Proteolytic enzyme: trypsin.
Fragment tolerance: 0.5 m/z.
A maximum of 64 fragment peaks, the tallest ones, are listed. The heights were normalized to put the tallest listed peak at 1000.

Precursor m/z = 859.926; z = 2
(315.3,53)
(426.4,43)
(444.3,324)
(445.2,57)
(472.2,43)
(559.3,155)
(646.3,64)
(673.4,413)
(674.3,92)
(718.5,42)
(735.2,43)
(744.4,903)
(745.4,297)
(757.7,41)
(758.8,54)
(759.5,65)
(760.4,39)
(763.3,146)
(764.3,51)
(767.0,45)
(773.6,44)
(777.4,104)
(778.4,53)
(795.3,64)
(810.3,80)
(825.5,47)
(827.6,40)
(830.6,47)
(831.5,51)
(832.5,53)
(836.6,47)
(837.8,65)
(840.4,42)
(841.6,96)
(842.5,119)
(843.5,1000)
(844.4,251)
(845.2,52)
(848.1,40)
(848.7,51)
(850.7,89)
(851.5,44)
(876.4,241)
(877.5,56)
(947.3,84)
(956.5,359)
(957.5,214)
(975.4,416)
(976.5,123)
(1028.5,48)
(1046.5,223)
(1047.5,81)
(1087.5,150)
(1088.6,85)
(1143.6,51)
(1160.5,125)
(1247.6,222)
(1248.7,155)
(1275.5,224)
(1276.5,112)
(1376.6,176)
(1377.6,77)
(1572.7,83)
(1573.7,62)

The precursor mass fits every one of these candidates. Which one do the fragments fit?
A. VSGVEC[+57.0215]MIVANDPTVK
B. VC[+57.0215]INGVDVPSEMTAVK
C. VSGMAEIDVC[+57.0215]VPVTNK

Option A.

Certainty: confident
Fragment assignments:
843.5: y8
744.4: y7
975.4: b9
673.4: y6
956.5: y9
444.3: y4
745.4: y7 13C
844.4: y8 13C
876.4: b8
1275.5: b12
1046.5: b10
1247.6: y11
1376.6: y12
559.3: y5
1248.7: y11 13C
1087.5: y10
763.3: b7
1160.5: b11
976.5: b9 13C
1276.5: b12 13C
674.3: y6 13C
850.7: prec-H2O++
1088.6: y10 13C
1572.7: b15
1047.5: b10 13C
810.3: y15++
1377.6: y12 13C
1573.7: b15 13C
445.2: y4 13C
877.5: b8 13C
315.3: a4
1143.6: b11-NH3
764.3: b7 13C
1028.5: b10-H2O
825.5: y8-H2O
767.0: y14++
472.2: b5
426.4: y4-H2O
735.2: a7